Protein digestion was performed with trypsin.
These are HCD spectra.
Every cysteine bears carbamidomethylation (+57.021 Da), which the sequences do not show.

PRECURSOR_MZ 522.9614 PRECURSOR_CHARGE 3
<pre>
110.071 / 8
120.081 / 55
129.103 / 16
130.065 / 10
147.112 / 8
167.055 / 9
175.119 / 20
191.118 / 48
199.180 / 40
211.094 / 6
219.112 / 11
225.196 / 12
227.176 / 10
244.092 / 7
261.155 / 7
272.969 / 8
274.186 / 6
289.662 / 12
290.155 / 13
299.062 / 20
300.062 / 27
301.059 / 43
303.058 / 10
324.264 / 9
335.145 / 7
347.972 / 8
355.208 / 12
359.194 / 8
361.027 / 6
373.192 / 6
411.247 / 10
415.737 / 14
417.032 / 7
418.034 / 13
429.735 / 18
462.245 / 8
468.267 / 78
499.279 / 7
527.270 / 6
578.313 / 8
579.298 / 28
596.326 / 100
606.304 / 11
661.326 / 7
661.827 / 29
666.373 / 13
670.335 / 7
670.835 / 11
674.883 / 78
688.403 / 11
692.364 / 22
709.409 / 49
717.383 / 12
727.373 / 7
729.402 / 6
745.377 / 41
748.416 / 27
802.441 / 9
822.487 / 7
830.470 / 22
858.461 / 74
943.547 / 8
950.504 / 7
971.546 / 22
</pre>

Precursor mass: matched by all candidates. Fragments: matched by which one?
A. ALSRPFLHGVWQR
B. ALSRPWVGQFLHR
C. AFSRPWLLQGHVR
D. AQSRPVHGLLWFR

Best fit: C

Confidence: 99%
Marked peaks: 175.12: y1, 274.19: y2, 411.25: y3, 468.27: y4, 596.33: y5, 709.41: y6, 355.21: y6++, 822.49: y7, 674.88: y11++, 748.42: y12++, 499.28: y12+++, 219.11: b2, 462.25: b4, 745.38: b6, 373.19: b6++, 858.46: b7, 429.74: b7++, 971.55: b8, 579.30: y5-NH3, 290.16: y5-NH3++, 666.37: y11-NH3++, 727.37: b6-H2O, 191.12: a2, 717.38: a6, 830.47: a7, 943.55: a8, 199.18: int LL-CO, 227.18: int LL, 527.27: int SRPW, 110.07: imm. H, 120.08: imm. F